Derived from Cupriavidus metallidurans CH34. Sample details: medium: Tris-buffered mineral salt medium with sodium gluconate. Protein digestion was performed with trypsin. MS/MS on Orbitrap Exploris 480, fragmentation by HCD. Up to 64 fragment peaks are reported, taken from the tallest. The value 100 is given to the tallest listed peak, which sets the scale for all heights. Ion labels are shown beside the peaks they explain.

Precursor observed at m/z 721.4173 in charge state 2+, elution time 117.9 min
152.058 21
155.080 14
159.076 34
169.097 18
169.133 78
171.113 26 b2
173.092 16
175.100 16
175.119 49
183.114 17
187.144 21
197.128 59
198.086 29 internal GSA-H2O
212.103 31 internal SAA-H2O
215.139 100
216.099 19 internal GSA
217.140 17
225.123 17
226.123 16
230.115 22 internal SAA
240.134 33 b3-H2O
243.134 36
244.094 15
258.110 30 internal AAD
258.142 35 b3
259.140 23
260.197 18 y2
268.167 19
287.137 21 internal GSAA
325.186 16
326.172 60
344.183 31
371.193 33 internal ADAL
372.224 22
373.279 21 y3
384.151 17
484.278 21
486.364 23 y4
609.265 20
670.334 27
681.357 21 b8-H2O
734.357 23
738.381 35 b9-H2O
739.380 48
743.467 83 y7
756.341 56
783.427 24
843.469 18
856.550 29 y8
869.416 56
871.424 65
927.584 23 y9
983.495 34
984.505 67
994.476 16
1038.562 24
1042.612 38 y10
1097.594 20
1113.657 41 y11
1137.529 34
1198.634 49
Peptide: IGSAADALGAELLLK
Certainty: 0.99
Other contenders: none found
Precursor error: +0.9 ppm
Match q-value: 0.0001
Protein: NAD(P) transhydrogenase subunit alpha part 1 (pntAa, Q1LJ40)
Protein positions: 85-99
Stretches of unproven order: I1-G2, G9-E11, L14-K15